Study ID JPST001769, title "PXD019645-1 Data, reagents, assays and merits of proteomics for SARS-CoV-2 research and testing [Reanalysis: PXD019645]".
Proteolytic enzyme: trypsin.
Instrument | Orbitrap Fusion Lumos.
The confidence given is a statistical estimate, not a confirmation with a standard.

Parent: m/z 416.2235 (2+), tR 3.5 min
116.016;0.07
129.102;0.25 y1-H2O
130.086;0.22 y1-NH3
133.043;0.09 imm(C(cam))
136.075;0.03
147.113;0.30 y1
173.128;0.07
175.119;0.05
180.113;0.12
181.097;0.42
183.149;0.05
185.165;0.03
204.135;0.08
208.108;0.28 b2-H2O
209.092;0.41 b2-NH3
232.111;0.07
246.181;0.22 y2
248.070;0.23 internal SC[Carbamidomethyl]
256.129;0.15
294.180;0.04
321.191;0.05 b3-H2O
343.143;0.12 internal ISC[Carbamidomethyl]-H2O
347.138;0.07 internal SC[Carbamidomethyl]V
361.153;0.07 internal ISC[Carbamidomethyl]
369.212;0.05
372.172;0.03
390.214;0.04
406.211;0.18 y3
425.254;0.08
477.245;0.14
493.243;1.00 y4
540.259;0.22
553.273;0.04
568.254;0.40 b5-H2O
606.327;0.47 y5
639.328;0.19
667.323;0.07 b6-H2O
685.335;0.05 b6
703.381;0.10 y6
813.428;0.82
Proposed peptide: QPISC[Carbamidomethyl]VK 0.99
Modified residues: carbamidomethylation on C5
Chemical formula: C35H62N10O11S
Order taken from the database: none